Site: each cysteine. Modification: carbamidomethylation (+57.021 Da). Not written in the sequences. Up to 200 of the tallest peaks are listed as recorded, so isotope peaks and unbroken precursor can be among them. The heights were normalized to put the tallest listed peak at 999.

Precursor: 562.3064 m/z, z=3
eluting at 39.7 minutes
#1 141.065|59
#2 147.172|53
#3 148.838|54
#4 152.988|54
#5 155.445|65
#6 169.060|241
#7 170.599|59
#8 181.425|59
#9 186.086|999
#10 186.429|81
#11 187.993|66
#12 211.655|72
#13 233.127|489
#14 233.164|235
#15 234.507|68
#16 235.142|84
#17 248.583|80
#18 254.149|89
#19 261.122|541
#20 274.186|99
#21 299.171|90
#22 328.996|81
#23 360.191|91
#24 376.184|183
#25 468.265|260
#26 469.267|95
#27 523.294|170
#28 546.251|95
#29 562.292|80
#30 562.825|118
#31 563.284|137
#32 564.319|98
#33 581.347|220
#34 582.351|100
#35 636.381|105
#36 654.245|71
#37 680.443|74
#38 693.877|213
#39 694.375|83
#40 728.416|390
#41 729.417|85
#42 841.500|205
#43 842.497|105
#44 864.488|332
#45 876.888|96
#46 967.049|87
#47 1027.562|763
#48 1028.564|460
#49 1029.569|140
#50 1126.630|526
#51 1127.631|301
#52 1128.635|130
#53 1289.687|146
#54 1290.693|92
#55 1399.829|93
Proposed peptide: ANIPYVGELFLGHVR (prob. 99%)
Modifications: none
Molecular formula: C79H121N21O20
Theoretical neutral mass: 1683.9097 Da
Precursor error: -7.3 ppm
Intensity explained: 72%
Cleavages seen: 10 of 14
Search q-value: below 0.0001
Protein match: Amidophosphoribosyltransferase (Fjoh_1130, A5FKV7)
Residues: 109-123
Protein's organism: Flavobacterium johnsoniae
Observed mass: 1683.897 Da
Residues the ladder does not order: A1-N2, G7-E8, G12-H13, V14-R15
Peak annotations: b_2-NH3 at 169.060; b_2 at 186.086; int PY-CO at 233.127; int PY at 261.122; y_2 at 274.186; b_3 at 299.171; int PYV at 360.191; y_4 at 468.265; y_4 13C at 469.267; int PYVGE at 546.251; y_5-NH3 at 564.319; y_5 at 581.347; y_5 13C at 582.351; y_12^2 at 693.877; y_12^2 13C at 694.375; y_6 at 728.416; y_6 13C at 729.417; y_7 at 841.500; y_7 13C at 842.497; y_9 at 1027.562; y_9 13C at 1028.564; y_9 13C2 at 1029.569; y_10 at 1126.630; y_10 13C at 1127.631; y_10 13C2 at 1128.635; y_11 at 1289.687; y_11 13C at 1290.693

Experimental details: Organism of origin: Flavobacterium johnsoniae UW101. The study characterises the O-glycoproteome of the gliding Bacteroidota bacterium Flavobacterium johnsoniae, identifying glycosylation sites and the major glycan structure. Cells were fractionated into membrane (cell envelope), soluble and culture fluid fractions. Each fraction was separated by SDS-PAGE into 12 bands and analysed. The sample: strain: UW101; material: soluble fraction; extract: SDS-PAGE gel bands, trypsin digest. Digestion was done with trypsin. Data were collected on Orbitrap Fusion Lumos.